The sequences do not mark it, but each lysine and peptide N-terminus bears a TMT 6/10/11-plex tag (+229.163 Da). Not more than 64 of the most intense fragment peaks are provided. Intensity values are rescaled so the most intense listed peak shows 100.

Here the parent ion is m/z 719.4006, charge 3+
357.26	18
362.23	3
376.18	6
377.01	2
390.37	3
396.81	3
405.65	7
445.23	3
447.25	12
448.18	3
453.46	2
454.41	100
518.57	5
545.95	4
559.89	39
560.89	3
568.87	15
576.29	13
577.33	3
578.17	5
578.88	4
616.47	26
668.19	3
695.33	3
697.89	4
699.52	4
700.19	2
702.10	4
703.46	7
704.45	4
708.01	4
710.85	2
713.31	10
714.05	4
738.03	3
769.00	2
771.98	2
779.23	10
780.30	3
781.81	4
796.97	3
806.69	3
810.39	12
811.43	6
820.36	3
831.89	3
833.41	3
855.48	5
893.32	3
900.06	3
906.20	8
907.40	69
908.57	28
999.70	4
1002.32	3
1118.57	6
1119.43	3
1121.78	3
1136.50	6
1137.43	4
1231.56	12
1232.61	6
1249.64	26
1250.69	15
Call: SLWYQQTLPPHEAK
Match confidence: secure, 99%
Molecular formula: C95[13C]8H156N22[15N]2O26 | Precursor error: -1.5 ppm | Explained intensity: 65% | Backbone bonds with an ion: 7 of 13 | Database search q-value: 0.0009 | Protein: Midasin (MDN1, Q9NU22) | Observed mass: 2155.180 Da | Order not fixed by the main ion series: S1-Y4, Q5-T7, L8-P9
Fragment assignments:
357.26: y4++
376.18: y1
405.65: y5++
447.25: y2
448.18: y2 13C
454.41: y6++ or b5++
559.89: b7-H2O++
568.87: b7++
576.29: y3
577.33: y3 13C
695.33: y4-H2O
713.31: y4
779.23: b4
780.30: b4 13C
810.39: y5
811.43: y5 13C
907.40: y6 or b5
1136.50: b7
1137.43: b7 13C
1231.56: b8-H2O
1232.61: b8-H2O 13C
1249.64: y9 or b8

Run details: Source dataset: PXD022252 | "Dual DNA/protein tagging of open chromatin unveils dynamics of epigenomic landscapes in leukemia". Taxon: Homo sapiens. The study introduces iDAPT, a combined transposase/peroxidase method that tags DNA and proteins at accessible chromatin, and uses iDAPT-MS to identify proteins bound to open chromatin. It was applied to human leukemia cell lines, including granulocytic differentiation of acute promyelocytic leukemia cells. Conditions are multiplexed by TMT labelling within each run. Protease for the digest: trypsin. The measurements used LTQ Orbitrap as the mass spectrometer and CID for fragmentation. Fragment tolerance: 0.5 m/z.